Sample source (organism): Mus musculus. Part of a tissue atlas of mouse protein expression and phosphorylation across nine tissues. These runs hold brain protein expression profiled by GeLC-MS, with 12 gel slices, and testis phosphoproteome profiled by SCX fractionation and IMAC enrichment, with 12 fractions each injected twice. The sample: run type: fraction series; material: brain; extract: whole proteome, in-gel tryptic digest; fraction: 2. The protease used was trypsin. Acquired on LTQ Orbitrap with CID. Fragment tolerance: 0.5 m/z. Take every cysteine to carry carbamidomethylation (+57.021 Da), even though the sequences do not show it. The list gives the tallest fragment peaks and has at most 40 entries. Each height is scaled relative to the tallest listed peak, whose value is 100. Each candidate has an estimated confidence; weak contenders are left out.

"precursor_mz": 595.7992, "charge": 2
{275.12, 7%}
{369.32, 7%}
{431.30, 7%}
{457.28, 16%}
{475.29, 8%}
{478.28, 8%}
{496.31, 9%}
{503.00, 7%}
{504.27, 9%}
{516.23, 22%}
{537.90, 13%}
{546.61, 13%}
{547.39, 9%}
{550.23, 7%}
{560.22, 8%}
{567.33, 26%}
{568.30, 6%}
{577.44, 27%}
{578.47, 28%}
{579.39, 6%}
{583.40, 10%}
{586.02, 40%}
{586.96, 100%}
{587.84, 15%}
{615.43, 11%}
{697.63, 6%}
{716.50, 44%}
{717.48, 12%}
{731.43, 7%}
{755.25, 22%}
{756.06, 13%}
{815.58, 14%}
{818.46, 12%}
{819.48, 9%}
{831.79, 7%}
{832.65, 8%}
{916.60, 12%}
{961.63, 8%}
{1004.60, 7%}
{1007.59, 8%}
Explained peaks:
m/z 615.43: y5
m/z 716.50: y6
m/z 815.58: y7
m/z 916.60: y8
m/z 275.12: b2
m/z 475.29: b4
m/z 457.28: b4-H2O
m/z 516.23: y4 or y9^2
m/z 586.96: parent-H2O^2
m/z 717.48: y6 13C
Proposed sequence: CNTVTVNLNR, 99%
PTMs: only the fixed ones
Calculated monoisotopic mass: 1189.5874 Da
Mass error: -2.9 ppm
Matched intensity: 41%
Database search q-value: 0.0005
Precursor neutral mass: 1189.584 Da
Order taken from the database: C1-N2, V6-R10